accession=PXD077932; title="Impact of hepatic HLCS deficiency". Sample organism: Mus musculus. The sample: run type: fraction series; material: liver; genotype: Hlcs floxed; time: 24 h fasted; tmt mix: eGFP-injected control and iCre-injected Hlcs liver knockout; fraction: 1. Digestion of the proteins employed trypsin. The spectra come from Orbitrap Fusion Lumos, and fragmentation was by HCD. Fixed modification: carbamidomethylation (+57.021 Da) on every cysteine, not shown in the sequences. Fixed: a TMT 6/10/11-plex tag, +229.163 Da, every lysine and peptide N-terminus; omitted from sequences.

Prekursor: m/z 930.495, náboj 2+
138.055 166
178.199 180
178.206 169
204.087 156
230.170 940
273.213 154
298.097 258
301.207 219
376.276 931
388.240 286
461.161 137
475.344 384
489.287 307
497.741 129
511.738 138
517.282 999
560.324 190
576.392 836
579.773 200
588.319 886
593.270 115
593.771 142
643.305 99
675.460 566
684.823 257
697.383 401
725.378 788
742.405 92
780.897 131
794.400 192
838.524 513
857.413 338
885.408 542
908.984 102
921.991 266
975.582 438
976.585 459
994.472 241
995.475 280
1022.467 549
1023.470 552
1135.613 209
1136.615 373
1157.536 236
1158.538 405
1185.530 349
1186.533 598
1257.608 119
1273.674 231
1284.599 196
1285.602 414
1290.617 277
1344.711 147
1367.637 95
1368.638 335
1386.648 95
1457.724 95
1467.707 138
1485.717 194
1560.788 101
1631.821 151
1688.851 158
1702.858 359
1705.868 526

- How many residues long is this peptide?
  Residue count: 12.

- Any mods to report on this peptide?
  Nope.

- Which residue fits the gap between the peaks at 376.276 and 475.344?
  A residue mass of 99.068, that of valine (V), matches the observed gap of 99.068.

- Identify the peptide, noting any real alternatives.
  * ASEAHCHYVTVK, 99%

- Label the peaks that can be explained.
  230.170 intact tag, 273.213 a1, 298.097 internal-HC, 301.207 b1, 376.276 y1, 388.240 b2, 461.161 internal-CHY, 475.344 y2, 489.287 a3, 511.738 b7^2+, 517.282 b3, 560.324 a4, 576.392 y3, 588.319 b4, 593.270 b8^2+, 593.771 b8^2+ M+1, 675.460 y4, 697.383 a5, 725.378 b5, 838.524 y5, 857.413 a6, 885.408 b6, 921.991 p-NH3^2+, 975.582 y6, 976.585 y6 M+1, 994.472 a7, 995.475 a7 M+1, 1022.467 b7, 1023.470 b7 M+1, 1135.613 y7, 1157.536 a8, 1185.530 b8, 1284.599 b9, 1367.637 b10-H2O

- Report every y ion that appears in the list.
  y1, y2, y3, y4, y5, y6 and y7.

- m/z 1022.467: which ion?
  The peak at m/z 1022.467 belongs to b7, i.e. the first 7 residues (ASEAHCH), charge 1+.

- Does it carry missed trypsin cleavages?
  None were missed.